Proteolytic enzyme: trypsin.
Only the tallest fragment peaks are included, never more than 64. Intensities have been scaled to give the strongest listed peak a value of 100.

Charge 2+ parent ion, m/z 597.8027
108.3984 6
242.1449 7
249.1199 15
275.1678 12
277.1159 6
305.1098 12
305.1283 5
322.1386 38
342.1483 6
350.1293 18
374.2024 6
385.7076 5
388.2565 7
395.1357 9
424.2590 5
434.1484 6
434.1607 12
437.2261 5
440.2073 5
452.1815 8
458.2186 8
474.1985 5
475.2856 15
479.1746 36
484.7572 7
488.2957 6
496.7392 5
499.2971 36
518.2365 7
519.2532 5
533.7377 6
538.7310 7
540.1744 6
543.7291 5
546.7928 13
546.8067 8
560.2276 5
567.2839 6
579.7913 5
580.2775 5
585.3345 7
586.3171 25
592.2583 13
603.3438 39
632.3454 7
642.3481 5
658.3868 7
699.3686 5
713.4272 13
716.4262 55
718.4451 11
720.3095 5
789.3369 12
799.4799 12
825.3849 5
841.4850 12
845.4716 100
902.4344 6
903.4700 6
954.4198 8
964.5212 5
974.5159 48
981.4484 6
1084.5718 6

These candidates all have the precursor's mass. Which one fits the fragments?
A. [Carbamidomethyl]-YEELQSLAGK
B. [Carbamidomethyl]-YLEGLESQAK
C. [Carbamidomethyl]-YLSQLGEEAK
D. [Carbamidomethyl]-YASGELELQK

Option A, [Carbamidomethyl]-YEELQSLAGK.

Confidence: 90%
Ion assignments:
* 275.1678 = y3+
* 322.1386 = a2+
* 350.1293 = b2+
* 388.2565 = y4+
* 458.2186 = internal ELQS
* 475.2856 = y5+
* 479.1746 = b3+
* 585.3345 = y6-H2O+
* 586.3171 = y6-NH3+
* 592.2583 = b4+
* 603.3438 = y6+
* 716.4262 = y7+
* 720.3095 = b5+
* 789.3369 = b6-H2O+
* 845.4716 = y8+
* 902.4344 = b7-H2O+
* 974.5159 = y9+